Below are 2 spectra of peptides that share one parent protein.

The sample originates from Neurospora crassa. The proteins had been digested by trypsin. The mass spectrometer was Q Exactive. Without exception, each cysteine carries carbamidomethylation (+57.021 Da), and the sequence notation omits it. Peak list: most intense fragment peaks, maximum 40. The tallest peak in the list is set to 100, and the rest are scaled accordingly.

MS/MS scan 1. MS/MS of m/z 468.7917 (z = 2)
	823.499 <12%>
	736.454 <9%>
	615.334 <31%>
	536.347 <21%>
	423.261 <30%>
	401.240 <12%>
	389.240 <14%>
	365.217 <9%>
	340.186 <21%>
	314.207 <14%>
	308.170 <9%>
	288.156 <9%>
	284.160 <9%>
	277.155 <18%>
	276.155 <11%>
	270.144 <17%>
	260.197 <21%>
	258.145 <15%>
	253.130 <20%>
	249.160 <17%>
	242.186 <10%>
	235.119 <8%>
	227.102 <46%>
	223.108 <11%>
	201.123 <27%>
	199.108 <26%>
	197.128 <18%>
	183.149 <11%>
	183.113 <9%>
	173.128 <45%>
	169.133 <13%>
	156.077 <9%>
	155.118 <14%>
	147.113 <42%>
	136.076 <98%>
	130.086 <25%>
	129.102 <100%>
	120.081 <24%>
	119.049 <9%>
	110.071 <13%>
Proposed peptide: LSTVIYLK
Conf.: secure, 99%
Could also be: none found
Peak assignments:
	823.499 <12%> (y7)
	736.454 <9%> (y6)
	615.334 <31%> (unassigned)
	536.347 <21%> (y4)
	423.261 <30%> (y3)
	401.240 <12%> (b4)
	389.240 <14%> (unassigned)
	365.217 <9%> (unassigned)
	340.186 <21%> (unassigned)
	314.207 <14%> (int. TVI)
	308.170 <9%> (unassigned)
	288.156 <9%> (int. STV)
	284.160 <9%> (b3-H2O)
	277.155 <18%> (int. IY)
	276.155 <11%> (unassigned)
	270.144 <17%> (int. STV-H2O)
	260.197 <21%> (y2)
	258.145 <15%> (unassigned)
	253.130 <20%> (unassigned)
	249.160 <17%> (int. IY-CO)
	242.186 <10%> (y2-H2O)
	235.119 <8%> (unassigned)
	227.102 <46%> (unassigned)
	223.108 <11%> (unassigned)
	201.123 <27%> (b2)
	199.108 <26%> (unassigned)
	197.128 <18%> (unassigned)
	183.149 <11%> (unassigned)
	183.113 <9%> (b2-H2O)
	173.128 <45%> (a2)
	169.133 <13%> (unassigned)
	156.077 <9%> (unassigned)
	155.118 <14%> (unassigned)
	147.113 <42%> (y1)
	136.076 <98%> (imm. Y)
	130.086 <25%> (y1-NH3)
	129.102 <100%> (y1-H2O)
	120.081 <24%> (unassigned)
	119.049 <9%> (unassigned)
	110.071 <13%> (unassigned)

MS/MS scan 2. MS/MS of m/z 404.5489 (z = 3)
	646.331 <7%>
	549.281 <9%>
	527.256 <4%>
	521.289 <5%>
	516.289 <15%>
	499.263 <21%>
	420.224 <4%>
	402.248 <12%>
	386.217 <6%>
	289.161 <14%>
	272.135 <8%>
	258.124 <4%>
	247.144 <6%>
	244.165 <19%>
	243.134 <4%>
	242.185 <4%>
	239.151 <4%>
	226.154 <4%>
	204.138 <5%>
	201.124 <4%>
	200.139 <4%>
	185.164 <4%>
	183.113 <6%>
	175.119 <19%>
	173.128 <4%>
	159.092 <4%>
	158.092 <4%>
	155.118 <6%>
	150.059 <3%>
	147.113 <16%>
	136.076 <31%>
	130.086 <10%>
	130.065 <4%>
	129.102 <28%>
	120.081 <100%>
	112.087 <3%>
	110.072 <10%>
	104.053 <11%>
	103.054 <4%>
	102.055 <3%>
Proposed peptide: KWAYFNLNR
Conf.: secure, 99%
Could also be: none found
Peak assignments:
	646.331 <7%> (y5-NH3)
	549.281 <9%> (b4)
	527.256 <4%> (unassigned)
	521.289 <5%> (a4)
	516.289 <15%> (y4)
	499.263 <21%> (y4-NH3)
	420.224 <4%> (unassigned)
	402.248 <12%> (y3)
	386.217 <6%> (b3)
	289.161 <14%> (y2)
	272.135 <8%> (y2-NH3)
	258.124 <4%> (int. WA)
	247.144 <6%> (unassigned)
	244.165 <19%> (unassigned)
	243.134 <4%> (unassigned)
	242.185 <4%> (unassigned)
	239.151 <4%> (unassigned)
	226.154 <4%> (unassigned)
	204.138 <5%> (unassigned)
	201.124 <4%> (unassigned)
	200.139 <4%> (unassigned)
	185.164 <4%> (unassigned)
	183.113 <6%> (unassigned)
	175.119 <19%> (y1)
	173.128 <4%> (unassigned)
	159.092 <4%> (imm. W)
	158.092 <4%> (b2(2+))
	155.118 <6%> (unassigned)
	150.059 <3%> (unassigned)
	147.113 <16%> (unassigned)
	136.076 <31%> (imm. Y)
	130.086 <10%> (unassigned)
	130.065 <4%> (unassigned)
	129.102 <28%> (unassigned)
	120.081 <100%> (imm. F)
	112.087 <3%> (imm. R-NH3)
	110.072 <10%> (unassigned)
	104.053 <11%> (unassigned)
	103.054 <4%> (unassigned)
	102.055 <3%> (unassigned)

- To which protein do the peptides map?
  Nonsense-mediated mRNA decay protein (NCU01939, Q7SDN4).

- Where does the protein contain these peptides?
  LSTVIYLK (55-62), KWAYFNLNR (262-270).

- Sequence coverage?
  They cover 17 of 1047 residues (2%).